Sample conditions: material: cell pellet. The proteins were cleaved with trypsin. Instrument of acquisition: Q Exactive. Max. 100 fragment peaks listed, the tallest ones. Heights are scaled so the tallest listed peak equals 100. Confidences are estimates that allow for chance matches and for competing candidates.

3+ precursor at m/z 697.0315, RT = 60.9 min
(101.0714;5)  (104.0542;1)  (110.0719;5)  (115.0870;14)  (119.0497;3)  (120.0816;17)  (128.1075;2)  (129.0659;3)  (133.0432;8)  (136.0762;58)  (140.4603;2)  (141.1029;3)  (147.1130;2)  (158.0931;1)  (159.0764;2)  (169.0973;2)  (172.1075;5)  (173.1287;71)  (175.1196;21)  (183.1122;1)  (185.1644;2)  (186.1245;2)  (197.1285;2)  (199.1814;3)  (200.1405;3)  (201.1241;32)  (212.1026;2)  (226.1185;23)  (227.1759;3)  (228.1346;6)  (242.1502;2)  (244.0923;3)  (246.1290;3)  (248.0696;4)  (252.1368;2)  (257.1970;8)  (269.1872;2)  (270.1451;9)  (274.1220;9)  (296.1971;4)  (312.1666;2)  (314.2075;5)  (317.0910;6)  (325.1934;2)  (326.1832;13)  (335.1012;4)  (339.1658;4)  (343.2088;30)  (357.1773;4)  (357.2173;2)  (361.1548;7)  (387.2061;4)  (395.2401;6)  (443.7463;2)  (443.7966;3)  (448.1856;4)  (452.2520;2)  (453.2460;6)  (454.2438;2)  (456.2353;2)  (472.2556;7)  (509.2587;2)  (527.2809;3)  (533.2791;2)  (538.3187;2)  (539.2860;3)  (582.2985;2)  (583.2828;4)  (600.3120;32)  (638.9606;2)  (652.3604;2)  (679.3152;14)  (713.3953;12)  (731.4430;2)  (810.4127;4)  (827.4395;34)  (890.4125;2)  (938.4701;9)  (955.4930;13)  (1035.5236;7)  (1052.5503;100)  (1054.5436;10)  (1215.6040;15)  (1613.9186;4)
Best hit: SILSSC[+57.0215]LLYPQNIQEPAR
Confidence in the match: secure, 99%
Next best: -
Mods: carbamidomethylation on C6
Chemical formula: C91H149N25O29S
Calculated mass: 2088.0674 Da
Precursor mass error: +2.5 ppm
Share of listed intensity explained: 78%
Bond coverage: 11 of 17
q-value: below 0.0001
Source protein: Bifunctional NAD(P)H-hydrate repair enzyme (nnrD, A0AA87NMM3)
Explained peaks:
- imm(Q), 101.0714
- imm(C(cam)), 133.0432
- imm(Y), 136.0762
- int(PA-CO), 141.1029
- y1-NH3, 158.0931
- int(PA), 169.0973
- y3 2+, 172.1075
- a2, 173.1287
- y1, 175.1196
- b2-H2O, 183.1122
- int(IL-CO), 199.1814
- int(NI-CO), 200.1405
- b2, 201.1241
- int(PQ), 226.1185
- int(IL), 227.1759
- int(NI), 228.1346
- int(IQ), 242.1502
- int(C[+57.0215]L-CO), 246.1290
- int(SC[+57.0215]), 248.0696
- int(C[+57.0215]L), 274.1220
- b3-H2O, 296.1971
- b3, 314.2075
- int(SSC[+57.0215]-H2O), 317.0910
- y3-NH3, 326.1832
- int(SSC[+57.0215]), 335.1012
- y3, 343.2088
- int(SC[+57.0215]L), 361.1548
- int(C[+57.0215]LL), 387.2061
- int(LSSC[+57.0215]), 448.1856
- int(PQNI), 453.2460
- y4-H2O, 454.2438
- y4, 472.2556
- y5-H2O, 582.2985
- y5-NH3, 583.2828
- y5, 600.3120
- y6, 713.3953
- y7-NH3, 810.4127
- y7, 827.4395
- y8-NH3, 938.4701
- y8, 955.4930
- y9-NH3, 1035.5236
- y9, 1052.5503
- y10, 1215.6040